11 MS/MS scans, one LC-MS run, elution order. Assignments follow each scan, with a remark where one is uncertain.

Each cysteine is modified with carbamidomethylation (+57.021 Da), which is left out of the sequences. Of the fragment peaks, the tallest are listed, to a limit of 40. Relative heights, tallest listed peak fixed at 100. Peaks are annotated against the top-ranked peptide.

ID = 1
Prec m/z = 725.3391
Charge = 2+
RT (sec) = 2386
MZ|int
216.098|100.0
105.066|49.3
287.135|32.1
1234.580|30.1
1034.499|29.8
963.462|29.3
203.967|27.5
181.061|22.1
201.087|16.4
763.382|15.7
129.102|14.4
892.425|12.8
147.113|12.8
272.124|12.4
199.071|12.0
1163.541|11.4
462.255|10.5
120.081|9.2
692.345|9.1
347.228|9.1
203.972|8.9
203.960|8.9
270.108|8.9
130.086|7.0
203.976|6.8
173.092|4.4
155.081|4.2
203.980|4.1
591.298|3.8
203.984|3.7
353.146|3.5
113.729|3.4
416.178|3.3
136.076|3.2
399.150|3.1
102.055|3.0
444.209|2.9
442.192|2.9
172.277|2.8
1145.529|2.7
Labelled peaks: [(216.098, "b2"), (287.135, "b3"), (1234.580, "y12"), (1034.499, "y10"), (963.462, "y9"), (201.087, "internal-AE"), (763.382, "y7"), (129.102, "y1-H2O"), (892.425, "y8"), (147.113, "y1"), (272.124, "internal-AEA"), (199.071, "b2-NH3"), (1163.541, "y11"), (462.255, "y4"), (692.345, "y6"), (347.228, "y3"), (270.108, "b3-NH3"), (130.086, "y1-NH3"), (173.092, "internal-AT"), (155.081, "internal-AT-H2O"), (591.298, "y5"), (416.178, "b4"), (399.150, "b4-NH3"), (102.055, "imm E"), (1145.529, "y11-H2O")]
First choice: SQAEAAEATEDSLK
Match confidence: near certain, 99%

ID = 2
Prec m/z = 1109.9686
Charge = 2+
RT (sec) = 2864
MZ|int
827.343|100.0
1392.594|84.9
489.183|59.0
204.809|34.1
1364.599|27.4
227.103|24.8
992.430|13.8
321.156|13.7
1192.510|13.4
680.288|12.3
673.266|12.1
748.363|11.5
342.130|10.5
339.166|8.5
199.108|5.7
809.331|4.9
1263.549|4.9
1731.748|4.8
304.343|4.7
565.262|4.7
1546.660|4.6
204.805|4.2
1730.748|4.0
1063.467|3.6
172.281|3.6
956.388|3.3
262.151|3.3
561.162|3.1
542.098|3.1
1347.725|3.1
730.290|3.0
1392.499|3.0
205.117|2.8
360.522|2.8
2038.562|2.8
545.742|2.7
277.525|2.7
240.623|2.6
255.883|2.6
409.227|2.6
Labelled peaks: [(827.343, "y8"), (1392.594, "b12"), (489.183, "y4"), (1364.599, "a12"), (227.103, "internal-EP"), (992.430, "b8"), (1192.510, "b10"), (673.266, "y6"), (748.363, "b6"), (342.130, "internal-PED"), (339.166, "internal-PGPS"), (199.108, "internal-EP-CO"), (809.331, "y8-H2O"), (1263.549, "b11"), (1731.748, "b16 isotope"), (565.262, "internal-PGPSPE"), (1546.660, "b14"), (1730.748, "b16"), (1063.467, "b9"), (956.388, "y9"), (730.290, "y7")]
First choice: YREIADEDAEAEPGPSPEDE
Match confidence: very likely, 90%

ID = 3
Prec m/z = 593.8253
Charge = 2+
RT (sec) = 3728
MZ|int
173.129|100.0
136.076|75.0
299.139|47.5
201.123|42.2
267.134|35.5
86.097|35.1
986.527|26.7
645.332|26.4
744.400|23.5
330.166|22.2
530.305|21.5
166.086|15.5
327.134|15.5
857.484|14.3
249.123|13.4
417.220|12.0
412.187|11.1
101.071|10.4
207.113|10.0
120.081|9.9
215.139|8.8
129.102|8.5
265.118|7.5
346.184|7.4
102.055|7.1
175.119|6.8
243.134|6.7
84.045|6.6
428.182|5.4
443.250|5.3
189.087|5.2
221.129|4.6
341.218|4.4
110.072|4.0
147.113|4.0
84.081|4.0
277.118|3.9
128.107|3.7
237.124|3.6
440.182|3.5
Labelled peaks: [(173.129, "a2"), (201.123, "b2"), (86.097, "imm L/I"), (986.527, "y9"), (645.332, "y6"), (744.400, "y7"), (330.166, "b3"), (530.305, "y5"), (857.484, "y8"), (417.220, "y4"), (215.139, "internal-EL-CO"), (346.184, "y3"), (102.055, "imm E"), (175.119, "y1"), (243.134, "internal-EL"), (84.045, "imm E-H2O"), (443.250, "b4")]
First choice: TVELVDIAGNR
Match confidence: near certain, 99%

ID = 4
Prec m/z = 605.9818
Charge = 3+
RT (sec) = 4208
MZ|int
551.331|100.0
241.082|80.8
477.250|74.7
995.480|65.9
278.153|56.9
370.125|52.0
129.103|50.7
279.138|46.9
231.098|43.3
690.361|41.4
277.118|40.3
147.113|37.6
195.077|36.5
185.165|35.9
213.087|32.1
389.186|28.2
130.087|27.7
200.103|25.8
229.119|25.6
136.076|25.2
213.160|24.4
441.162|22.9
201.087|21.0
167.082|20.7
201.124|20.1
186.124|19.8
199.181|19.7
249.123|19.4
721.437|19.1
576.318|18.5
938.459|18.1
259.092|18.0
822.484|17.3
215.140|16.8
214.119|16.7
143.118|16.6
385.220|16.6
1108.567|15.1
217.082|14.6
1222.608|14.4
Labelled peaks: [(241.082, "b2-H2O"), (477.250, "y4"), (995.480, "b9-H2O"), (278.153, "y2"), (370.125, "b3-H2O"), (129.103, "y1-H2O"), (231.098, "a2"), (690.361, "y6"), (147.113, "y1"), (389.186, "y3-NH3"), (130.087, "y1-NH3"), (200.103, "internal-AQ"), (229.119, "internal-LD"), (441.162, "b4-H2O"), (201.087, "internal-EA"), (201.124, "internal-LD-CO"), (186.124, "internal-NV-CO"), (576.318, "y5"), (938.459, "b8-H2O"), (259.092, "b2"), (214.119, "internal-NV"), (385.220, "internal-RLD"), (1108.567, "b10-H2O"), (1222.608, "b11-H2O")]
First choice: EEEAIRLDGLNVAQMK
Match confidence: very likely, 90%

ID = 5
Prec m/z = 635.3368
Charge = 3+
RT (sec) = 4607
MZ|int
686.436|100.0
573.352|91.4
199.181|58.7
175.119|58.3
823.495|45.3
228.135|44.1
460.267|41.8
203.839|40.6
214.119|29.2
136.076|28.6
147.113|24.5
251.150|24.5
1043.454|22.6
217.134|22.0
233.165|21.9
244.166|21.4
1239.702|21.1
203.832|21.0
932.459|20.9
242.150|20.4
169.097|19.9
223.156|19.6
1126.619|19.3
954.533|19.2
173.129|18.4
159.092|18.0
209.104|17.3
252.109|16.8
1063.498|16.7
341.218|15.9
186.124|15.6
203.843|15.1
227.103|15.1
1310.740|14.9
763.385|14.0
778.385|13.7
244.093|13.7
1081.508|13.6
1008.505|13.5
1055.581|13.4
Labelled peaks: [(686.436, "y5"), (573.352, "y4"), (175.119, "y1"), (823.495, "y6"), (460.267, "y3"), (214.119, "b2"), (251.150, "internal-HL"), (1239.702, "y10"), (932.459, "b9-H2O"), (223.156, "internal-HL-CO"), (1126.619, "y9"), (954.533, "y7"), (159.092, "imm W"), (209.104, "internal-HA"), (252.109, "internal-NH"), (1063.498, "b10-H2O"), (186.124, "a2"), (1310.740, "y11"), (778.385, "b7"), (244.093, "internal-NE"), (1081.508, "b10"), (1055.581, "y8")]
First choice: VNENHALATMHLLWVR
Match confidence: near certain, 99%

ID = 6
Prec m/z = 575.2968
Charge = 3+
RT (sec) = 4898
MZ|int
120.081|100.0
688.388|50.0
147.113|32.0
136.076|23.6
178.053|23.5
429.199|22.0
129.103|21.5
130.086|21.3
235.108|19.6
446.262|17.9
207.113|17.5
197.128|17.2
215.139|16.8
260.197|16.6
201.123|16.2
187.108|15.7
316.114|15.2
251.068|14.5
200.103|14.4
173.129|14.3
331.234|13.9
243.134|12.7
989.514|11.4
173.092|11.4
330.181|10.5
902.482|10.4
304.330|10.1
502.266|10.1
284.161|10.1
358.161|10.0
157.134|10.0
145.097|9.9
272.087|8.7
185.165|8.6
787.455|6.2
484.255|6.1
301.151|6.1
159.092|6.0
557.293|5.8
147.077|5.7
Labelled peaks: [(120.081, "imm F"), (688.388, "y6"), (147.113, "y1"), (429.199, "internal-LEDA"), (129.103, "y1-H2O"), (130.086, "y1-NH3"), (235.108, "b2"), (446.262, "y4"), (207.113, "a2"), (197.128, "internal-IT-H2O"), (215.139, "internal-IT"), (260.197, "y2"), (201.123, "internal-SI"), (316.114, "internal-EDA"), (200.103, "internal-AQ"), (173.129, "internal-SI-CO"), (331.234, "y3"), (243.134, "internal-LE"), (989.514, "y9"), (173.092, "internal-TA"), (330.181, "b3-H2O"), (902.482, "y8"), (502.266, "b5-H2O"), (358.161, "internal-LED"), (145.097, "internal-TA-CO"), (787.455, "y7"), (301.151, "internal-TAQ"), (557.293, "y5-H2O")]
First choice: FSITAQSSDVLEDAIK
Match confidence: near certain, 99%

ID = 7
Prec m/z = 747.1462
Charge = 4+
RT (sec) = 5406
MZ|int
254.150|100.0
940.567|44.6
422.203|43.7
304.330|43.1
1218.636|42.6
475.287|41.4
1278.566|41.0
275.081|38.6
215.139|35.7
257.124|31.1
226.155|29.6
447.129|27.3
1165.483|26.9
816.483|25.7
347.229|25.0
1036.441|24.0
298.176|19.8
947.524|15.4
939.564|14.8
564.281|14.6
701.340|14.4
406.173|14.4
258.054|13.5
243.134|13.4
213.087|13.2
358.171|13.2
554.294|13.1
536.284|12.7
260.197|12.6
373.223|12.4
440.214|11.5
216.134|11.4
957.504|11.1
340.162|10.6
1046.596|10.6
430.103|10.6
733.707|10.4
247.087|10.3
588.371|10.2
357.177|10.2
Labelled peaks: [(257.124, "b3"), (564.281, "y5"), (701.340, "y6"), (358.171, "b4"), (554.294, "b6-H2O"), (340.162, "b4-H2O")]
First choice: AGQTTLPGVFTAQIRPDVVSFVHTNMAK
Match confidence: toss-up, 60%

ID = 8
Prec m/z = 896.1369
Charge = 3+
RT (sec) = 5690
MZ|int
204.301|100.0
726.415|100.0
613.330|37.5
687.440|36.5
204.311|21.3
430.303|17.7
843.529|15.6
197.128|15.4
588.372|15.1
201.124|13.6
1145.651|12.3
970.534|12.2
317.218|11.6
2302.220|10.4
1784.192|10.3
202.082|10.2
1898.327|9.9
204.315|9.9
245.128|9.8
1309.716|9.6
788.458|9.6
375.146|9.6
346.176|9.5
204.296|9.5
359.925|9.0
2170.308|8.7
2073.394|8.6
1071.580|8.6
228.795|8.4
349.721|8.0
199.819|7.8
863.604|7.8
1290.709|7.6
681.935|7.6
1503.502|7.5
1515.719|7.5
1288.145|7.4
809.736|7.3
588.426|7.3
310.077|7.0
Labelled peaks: [(726.415, "b6"), (613.330, "b5"), (687.440, "y7"), (430.303, "y4"), (843.529, "y9"), (588.372, "y6"), (1145.651, "y12"), (970.534, "b8"), (317.218, "y3"), (202.082, "internal-SN"), (245.128, "internal-PF"), (346.176, "internal-PFT"), (1071.580, "b9"), (1290.709, "y13-H2O")]
First choice: VREVEIPFTCFYSNTGVVSAIGIK
Match confidence: very likely, 90%

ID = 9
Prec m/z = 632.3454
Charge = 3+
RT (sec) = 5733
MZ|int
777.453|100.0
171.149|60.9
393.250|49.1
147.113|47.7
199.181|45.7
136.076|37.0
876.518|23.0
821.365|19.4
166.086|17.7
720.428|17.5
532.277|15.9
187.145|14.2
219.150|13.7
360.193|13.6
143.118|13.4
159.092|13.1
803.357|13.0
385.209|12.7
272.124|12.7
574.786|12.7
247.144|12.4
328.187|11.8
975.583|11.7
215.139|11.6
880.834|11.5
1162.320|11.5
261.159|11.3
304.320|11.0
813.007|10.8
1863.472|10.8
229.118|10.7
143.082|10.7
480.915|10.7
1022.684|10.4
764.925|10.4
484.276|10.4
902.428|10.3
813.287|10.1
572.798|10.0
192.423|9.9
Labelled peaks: [(777.453, "y7"), (393.250, "y3"), (147.113, "y1"), (136.076, "imm Y"), (876.518, "y8"), (821.365, "b7"), (720.428, "y6"), (187.145, "internal-TI-CO"), (219.150, "internal-FV-CO"), (360.193, "b3-H2O"), (803.357, "b7-H2O"), (385.209, "internal-GDVI"), (272.124, "internal-VGD"), (247.144, "internal-FV"), (328.187, "internal-EVV"), (975.583, "y9"), (215.139, "internal-TI"), (261.159, "internal-IF"), (229.118, "internal-EV"), (902.428, "b8-H2O")]
First choice: YTINAEEVVVGDVIFVK
Match confidence: very likely, 90%

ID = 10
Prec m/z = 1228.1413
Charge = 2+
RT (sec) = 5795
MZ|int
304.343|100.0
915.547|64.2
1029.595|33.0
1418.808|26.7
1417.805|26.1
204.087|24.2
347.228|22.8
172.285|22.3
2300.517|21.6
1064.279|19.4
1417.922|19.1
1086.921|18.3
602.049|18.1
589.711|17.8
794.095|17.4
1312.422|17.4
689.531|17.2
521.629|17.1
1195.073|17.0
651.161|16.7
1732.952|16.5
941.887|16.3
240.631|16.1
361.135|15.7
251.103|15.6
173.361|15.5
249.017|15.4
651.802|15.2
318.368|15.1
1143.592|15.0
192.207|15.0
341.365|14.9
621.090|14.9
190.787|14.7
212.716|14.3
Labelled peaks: [(915.547, "y9"), (1029.595, "y10"), (1418.808, "y13 isotope"), (1417.805, "y13"), (347.228, "y3"), (361.135, "internal-TSGD"), (251.103, "b2")]
First choice: YSITSGDSGGIFQINPTTGVLSLK
Match confidence: toss-up, 60%

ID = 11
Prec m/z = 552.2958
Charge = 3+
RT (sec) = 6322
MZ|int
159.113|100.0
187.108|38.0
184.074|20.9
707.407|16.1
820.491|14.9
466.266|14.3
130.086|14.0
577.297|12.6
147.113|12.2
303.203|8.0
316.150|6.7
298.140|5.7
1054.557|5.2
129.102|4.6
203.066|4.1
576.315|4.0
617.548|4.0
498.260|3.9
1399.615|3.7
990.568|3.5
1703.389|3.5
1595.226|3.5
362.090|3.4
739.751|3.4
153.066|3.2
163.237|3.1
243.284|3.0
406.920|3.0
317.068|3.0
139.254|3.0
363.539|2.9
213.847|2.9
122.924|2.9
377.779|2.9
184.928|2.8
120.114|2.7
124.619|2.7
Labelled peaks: [(159.113, "a2"), (187.108, "b2"), (707.407, "y6"), (820.491, "y7"), (466.266, "y4"), (130.086, "y1-NH3"), (577.297, "y5-NH3"), (147.113, "y1"), (303.203, "y3"), (316.150, "internal-ISD"), (298.140, "internal-ISD-H2O"), (1054.557, "y9"), (129.102, "y1-H2O"), (203.066, "internal-SD"), (990.568, "y9-CH4SO")]
First choice: SVISDVSM[+15.9949]LLQYGVK
Match confidence: near certain, 99%

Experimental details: Proteins were cut into peptides with trypsin. The instrument in this experiment was Q Exactive.